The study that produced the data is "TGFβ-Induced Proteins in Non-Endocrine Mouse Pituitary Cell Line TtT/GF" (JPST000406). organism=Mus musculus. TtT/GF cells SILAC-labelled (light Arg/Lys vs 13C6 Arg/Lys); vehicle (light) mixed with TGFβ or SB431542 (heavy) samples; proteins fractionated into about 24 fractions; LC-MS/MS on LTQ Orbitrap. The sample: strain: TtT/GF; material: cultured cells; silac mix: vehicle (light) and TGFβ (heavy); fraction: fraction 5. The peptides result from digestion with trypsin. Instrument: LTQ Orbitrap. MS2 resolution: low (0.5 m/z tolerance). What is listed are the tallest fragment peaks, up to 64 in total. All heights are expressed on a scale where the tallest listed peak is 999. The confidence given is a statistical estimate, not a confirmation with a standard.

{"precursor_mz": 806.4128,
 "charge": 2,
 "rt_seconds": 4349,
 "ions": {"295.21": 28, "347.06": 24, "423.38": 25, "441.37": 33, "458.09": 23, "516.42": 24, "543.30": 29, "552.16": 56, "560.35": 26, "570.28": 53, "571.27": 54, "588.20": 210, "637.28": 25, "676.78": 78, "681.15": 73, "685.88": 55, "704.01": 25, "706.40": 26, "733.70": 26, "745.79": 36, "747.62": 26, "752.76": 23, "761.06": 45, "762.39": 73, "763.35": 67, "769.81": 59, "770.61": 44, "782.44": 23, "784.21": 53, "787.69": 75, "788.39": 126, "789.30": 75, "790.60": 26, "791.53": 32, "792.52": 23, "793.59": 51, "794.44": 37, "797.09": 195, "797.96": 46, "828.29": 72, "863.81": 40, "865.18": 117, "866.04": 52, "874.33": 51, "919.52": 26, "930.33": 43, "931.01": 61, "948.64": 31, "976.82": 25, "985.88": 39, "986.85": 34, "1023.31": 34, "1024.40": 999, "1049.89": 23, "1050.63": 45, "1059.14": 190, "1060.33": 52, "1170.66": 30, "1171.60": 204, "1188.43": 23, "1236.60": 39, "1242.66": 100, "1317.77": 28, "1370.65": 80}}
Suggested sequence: IQQAFPVFEGAEGGR[Label:13C(6)]
Certainty: very high, 99%
Modifications: a heavy SILAC label on R15
Intensity explained: 50%
Bonds covered: 9 of 14
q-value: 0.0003
Neutral mass: 1610.811 Da
Ion assignments: 295.21 is y3, 552.16 is y6, 560.35 is a5, 570.28 is b5-H2O, 571.27 is b5-NH3, 588.20 is b5, 681.15 is y7, 784.21 is b7, 797.09 is prec-H2O 2+, 828.29 is y8, 1024.40 is y10, 1171.60 is y11, 1188.43 is b11, 1242.66 is y12, 1370.65 is y13